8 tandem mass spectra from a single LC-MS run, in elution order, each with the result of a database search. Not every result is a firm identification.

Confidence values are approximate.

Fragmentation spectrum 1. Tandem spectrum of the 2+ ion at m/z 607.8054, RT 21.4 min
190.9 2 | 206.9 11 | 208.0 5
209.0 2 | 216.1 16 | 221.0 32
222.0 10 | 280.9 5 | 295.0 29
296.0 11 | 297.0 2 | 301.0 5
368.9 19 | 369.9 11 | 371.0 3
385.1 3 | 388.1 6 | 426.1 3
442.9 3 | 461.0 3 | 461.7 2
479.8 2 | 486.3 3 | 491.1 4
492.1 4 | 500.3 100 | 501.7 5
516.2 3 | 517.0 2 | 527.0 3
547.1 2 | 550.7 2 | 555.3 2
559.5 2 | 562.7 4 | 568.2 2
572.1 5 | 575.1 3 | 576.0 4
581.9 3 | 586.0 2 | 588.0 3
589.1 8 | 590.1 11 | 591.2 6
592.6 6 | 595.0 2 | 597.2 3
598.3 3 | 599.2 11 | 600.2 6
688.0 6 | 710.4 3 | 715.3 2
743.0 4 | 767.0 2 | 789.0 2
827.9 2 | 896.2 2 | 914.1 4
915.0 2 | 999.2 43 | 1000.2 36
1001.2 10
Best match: SQPLTGDGASPGK (0.95)
Explained intensity: 40%
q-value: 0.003
Peaks accounted for: b(2) (216.1) | b(3)-H2O (295.0) | y(3) (301.0) | y(4) (388.1) | b(4) (426.1) | y(11)++ (500.3) | y(6) (516.2) | b(10)-H2O (896.2) | y(11) (999.2)

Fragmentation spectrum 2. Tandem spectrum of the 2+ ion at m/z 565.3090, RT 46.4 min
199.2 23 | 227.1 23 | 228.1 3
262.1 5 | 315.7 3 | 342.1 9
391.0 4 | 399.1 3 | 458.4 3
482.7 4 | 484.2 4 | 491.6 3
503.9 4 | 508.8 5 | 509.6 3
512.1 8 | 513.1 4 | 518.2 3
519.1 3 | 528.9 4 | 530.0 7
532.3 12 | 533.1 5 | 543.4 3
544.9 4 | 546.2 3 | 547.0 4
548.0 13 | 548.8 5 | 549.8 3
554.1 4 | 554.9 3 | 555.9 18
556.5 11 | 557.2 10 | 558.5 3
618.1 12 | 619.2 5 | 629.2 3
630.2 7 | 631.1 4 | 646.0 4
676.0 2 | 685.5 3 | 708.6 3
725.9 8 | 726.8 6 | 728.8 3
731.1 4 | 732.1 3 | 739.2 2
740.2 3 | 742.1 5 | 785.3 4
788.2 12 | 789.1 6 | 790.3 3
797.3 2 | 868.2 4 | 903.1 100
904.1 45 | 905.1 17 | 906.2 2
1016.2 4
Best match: IIN[+0.9840]GLNLEDK (0.95)
Explained intensity: 58%
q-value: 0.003
Peaks accounted for: a(2) (199.2) | b(2) (227.1) | y(2) (262.1) | b(3) (342.1) | y(3) (391.0) | b(4) (399.1) | y(4) (503.9) | b(5) (512.1) | prec-H2O++ (555.9) | prec-NH3++ (557.2) | y(5) (618.1) | y(5) iso1 (619.2) | y(6) (731.1) | b(7) (739.2) | y(7) (788.2) | y(7) iso1 (789.1) | b(8) (868.2) | y(8) (903.1) | y(8) iso1 (904.1)

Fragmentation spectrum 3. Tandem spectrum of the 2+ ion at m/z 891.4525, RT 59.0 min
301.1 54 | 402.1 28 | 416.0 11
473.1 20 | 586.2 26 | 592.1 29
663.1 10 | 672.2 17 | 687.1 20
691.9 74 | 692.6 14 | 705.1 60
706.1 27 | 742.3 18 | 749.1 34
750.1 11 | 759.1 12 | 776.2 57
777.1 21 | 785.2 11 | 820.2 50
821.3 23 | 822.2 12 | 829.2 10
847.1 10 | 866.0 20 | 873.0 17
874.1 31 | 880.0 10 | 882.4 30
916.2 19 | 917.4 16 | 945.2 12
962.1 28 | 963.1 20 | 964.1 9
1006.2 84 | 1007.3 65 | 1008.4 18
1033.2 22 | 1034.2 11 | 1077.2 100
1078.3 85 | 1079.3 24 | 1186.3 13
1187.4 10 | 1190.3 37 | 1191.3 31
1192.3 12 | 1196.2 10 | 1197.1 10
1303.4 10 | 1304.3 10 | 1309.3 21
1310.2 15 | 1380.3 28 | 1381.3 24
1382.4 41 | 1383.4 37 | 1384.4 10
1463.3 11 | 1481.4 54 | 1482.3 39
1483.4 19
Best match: YADELIAN[+0.9840]AAYIATPGK (0.90)
Explained intensity: 69%
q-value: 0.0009
Peaks accounted for: y(3) (301.1) | y(4) (402.1) | y(5) (473.1) | y(6) (586.2) | b(5) (592.1) | b(6)-H2O (687.1) | b(6) (705.1) | b(6) iso1 (706.1) | y(7) (749.1) | y(7) iso1 (750.1) | b(7) (776.2) | b(7) iso1 (777.1) | y(8) (820.2) | y(8) iso1 (821.3) | prec-H2O++ (882.4) | b(9)-NH3 (945.2) | b(9) (962.1) | b(9) iso1 (963.1) | y(10) (1006.2) | y(10) iso1 (1007.3) | b(10) (1033.2) | b(10) iso1 (1034.2) | y(11) (1077.2) | y(11) iso1 (1078.3) | y(12) (1190.3) | y(12) iso1 (1191.3) | b(11) (1196.2) | y(13) (1303.4) | y(13) iso1 (1304.3) | b(12) (1309.3) | b(12) iso1 (1310.2) | b(13) (1380.3) | b(13) iso1 (1381.3) | b(14) (1481.4) | b(14) iso1 (1482.3)

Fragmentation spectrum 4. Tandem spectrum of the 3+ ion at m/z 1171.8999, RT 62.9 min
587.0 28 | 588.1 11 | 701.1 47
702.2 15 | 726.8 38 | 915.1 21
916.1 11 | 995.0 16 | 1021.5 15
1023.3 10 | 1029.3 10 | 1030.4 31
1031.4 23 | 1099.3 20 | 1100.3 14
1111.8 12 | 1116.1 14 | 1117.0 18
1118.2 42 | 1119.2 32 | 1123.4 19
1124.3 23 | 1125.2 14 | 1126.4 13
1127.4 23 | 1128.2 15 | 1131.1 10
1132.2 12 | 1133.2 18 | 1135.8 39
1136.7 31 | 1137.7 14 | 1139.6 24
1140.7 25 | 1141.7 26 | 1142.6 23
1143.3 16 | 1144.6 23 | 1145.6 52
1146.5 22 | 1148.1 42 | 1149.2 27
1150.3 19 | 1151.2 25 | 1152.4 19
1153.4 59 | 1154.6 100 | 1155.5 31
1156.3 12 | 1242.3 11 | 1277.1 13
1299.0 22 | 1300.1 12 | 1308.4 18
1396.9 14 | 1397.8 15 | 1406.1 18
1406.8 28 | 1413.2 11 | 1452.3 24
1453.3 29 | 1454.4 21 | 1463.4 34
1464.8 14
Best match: KADEN[+0.9840]GAPITYDPSLTDGAAAPQQALTLNPEDAR at M+2 (0.55); or none of these (0.45)
Peaks accounted for: y(5) (587.0) | y(5) iso1 (588.1) | y(6) (701.1) | y(6) iso1 (702.2) | y(13)++ (726.8) | b(20)++ (995.0) | b(21)-H2O++ (1021.5) | b(21)++ (1030.4) | y(10) (1099.3) | y(10) iso1 (1100.3) | y(22)++ (1118.2) | b(25)++ (1242.3) | b(26)++ or y(25)-H2O++ (1299.0) | y(25)++ (1308.4) | b(28)++ (1406.1) | y(27)++ (1413.2) | b(29)++ (1463.4)

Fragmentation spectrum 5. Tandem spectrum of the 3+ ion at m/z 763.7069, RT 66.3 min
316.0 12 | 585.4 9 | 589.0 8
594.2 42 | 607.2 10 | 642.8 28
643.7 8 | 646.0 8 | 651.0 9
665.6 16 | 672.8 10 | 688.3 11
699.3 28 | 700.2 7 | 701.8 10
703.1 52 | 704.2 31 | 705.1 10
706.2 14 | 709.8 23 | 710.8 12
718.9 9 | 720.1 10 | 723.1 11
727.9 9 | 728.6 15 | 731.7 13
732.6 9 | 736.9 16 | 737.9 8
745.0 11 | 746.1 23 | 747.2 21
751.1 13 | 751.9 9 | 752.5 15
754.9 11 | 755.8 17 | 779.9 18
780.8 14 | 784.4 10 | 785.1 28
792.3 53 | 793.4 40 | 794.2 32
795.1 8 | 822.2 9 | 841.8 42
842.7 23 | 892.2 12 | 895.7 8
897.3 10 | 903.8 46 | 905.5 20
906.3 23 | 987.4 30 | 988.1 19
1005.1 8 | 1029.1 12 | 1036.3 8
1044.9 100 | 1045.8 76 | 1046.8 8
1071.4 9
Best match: SLDYQVWLDEHSIGGAELQ[+0.9840]K (0.90)
Explained intensity: 37%
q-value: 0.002
Peaks accounted for: b(3) (316.0) | y(11)++ (585.4) | b(5) (607.2) | y(12)++ (642.8) | b(6)-H2O (688.3) | y(13)++ (699.3) | y(7) (703.1) | y(7) iso1 (704.2) | b(6) (706.2) | y(14)++ (792.3) | y(15)++ (841.8) | b(7) (892.2) | y(16)++ (906.3) | y(17)++ or b(8)-H2O (987.4) | y(18)++ (1044.9)

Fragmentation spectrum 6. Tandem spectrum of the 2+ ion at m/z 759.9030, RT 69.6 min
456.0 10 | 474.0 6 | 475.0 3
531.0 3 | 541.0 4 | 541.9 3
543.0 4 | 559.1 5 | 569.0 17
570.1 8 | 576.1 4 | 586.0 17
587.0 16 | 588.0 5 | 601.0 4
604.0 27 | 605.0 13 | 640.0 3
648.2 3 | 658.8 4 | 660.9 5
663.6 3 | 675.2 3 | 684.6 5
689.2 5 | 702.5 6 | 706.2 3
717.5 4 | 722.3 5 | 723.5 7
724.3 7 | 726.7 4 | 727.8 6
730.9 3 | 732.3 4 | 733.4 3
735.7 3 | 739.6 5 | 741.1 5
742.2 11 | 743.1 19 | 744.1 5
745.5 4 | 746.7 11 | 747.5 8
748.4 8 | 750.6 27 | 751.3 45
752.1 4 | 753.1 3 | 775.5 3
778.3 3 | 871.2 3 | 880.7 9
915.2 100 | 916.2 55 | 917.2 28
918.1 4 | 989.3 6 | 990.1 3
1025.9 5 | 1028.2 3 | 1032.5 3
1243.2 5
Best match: no confident match

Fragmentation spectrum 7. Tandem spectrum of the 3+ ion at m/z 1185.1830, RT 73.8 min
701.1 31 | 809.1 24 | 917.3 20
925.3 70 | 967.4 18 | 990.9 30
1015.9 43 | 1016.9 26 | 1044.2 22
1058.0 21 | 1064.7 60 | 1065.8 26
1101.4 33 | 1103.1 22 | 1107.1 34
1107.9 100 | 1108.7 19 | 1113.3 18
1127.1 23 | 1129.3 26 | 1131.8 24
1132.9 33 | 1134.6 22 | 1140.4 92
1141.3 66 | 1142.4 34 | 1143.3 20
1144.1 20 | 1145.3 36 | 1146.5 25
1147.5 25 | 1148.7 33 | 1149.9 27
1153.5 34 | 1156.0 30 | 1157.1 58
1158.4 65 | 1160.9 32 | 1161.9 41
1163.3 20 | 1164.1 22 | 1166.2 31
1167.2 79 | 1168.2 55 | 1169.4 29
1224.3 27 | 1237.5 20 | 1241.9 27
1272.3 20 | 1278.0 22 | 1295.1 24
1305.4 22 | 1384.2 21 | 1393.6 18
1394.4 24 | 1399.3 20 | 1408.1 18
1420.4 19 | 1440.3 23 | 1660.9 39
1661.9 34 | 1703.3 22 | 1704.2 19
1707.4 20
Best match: LGLSIEEEEAAEDADMPALEEAGAEESKM[+15.9949]EEVD at M+1 (0.40); or LGLSIEEEEAAEDADM[+15.9949]PALEEAGAEESKMEEVD at M+1 (0.10); or none of these (0.50)
The site of the modification is ambiguous.
Peaks accounted for under the best match: y(17)++ (925.3) | y(18)++ (990.9) | b(21)-H2O++ (1113.3) | b(22)-H2O++ (1148.7) | y(23)++ (1241.9) | b(27)++ (1394.4) | b(31)++ (1660.9)

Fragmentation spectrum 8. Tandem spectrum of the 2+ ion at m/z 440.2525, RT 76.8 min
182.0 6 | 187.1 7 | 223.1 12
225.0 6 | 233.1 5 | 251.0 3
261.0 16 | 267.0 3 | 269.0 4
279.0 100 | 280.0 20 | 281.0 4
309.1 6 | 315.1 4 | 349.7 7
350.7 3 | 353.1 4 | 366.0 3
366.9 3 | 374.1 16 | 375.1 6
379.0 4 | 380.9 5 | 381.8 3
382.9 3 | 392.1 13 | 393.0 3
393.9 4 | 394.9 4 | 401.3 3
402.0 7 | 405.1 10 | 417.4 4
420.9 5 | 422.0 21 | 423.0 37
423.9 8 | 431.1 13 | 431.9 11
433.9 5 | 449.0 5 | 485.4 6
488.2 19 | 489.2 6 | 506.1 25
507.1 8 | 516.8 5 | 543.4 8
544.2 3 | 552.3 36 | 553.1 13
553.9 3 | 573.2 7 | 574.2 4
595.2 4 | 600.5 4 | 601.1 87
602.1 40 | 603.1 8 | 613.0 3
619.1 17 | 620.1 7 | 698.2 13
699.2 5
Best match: LFIGGLPY (0.50); or IFIGGLPY (0.50)
Mass alone cannot separate the I and L versions.
Peaks accounted for under the best match: y(1) (182.0) | a(2) (233.1) | b(2) (261.0) | y(2) (279.0) | b(3) (374.1) | y(3) (392.1) | y(3) iso1 (393.0) | b(5) (488.2) | b(5) iso1 (489.2) | y(5) (506.1) | y(5) iso1 (507.1) | b(6) (601.1) | b(6) iso1 (602.1) | y(6) (619.1) | y(6) iso1 (620.1) | b(7) (698.2) | b(7) iso1 (699.2)

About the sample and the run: Protease: trypsin. Which fragmentation method? CID. The fragment scans are low resolution (about ±0.5 m/z).